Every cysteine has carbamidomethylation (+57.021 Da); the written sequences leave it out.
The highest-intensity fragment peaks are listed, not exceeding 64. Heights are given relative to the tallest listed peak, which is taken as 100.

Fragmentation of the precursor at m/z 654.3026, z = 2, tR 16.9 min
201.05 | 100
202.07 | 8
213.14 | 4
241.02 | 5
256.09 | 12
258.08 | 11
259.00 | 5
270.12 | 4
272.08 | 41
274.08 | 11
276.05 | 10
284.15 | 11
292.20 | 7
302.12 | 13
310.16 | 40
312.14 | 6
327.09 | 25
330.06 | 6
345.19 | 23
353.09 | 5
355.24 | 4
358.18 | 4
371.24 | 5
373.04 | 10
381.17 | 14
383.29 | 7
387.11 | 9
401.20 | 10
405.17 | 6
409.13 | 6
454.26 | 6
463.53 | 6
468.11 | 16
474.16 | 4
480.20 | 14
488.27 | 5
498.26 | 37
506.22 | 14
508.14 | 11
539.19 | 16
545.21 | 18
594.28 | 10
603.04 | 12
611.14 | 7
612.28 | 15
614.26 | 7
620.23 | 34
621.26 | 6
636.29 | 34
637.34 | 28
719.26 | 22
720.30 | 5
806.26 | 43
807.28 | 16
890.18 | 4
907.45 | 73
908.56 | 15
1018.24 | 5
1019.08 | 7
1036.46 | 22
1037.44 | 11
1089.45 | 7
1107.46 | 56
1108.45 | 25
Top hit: AEAETSVNTEEK, very strong, 99%
PTMs: none | Elemental formula: C52H86N14O25 | Monoisotopic mass: 1306.5889 Da | Explained intensity: 56% | Bonds covered: 9 of 11 | Protein: Cell wall-binding protein YocH (yocH, O34669) | Position in protein: 169-180 | Organism: Bacillus subtilis | Neutral mass: 1306.591 Da | Order not shown by the fragments: A1-E2, E11-K12
Peak assignments: b2 (201.05), y2-H2O (258.08), b3 (272.08), y2 (276.05), a4 (373.04), y3-H2O (387.11), b4 (401.20), y3 (405.17), y8(2+) (454.26), a5 (474.16), y4-H2O (488.27), y4 (506.22), y10-H2O(2+) (545.21), y5 (620.23), y5 iso1 (621.26), y6 (719.26), y6 iso1 (720.30), y7 (806.26), y7 iso1 (807.28), y8 (907.45), y8 iso1 (908.56), y9 (1036.46), y9 iso1 (1037.44), y10-H2O (1089.45), y10 (1107.46), y10 iso1 (1108.45)

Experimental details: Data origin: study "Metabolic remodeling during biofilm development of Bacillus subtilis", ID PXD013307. Sample species: Bacillus subtilis subsp. subtilis NCIB 3610 = ATCC 6051 = DSM 10. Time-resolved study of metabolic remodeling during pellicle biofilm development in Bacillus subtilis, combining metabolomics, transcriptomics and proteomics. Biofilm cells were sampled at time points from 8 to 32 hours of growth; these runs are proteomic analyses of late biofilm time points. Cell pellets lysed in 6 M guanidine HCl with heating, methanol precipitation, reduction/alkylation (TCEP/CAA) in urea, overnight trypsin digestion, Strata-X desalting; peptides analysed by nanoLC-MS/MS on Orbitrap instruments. Experimental condition: strain: NCIB 3610; material: pellicle biofilm cells; time: 32 h. The enzyme used for digestion was trypsin. Fragmentation was carried out by HCD. The fragment scans are low resolution (about ±0.5 m/z).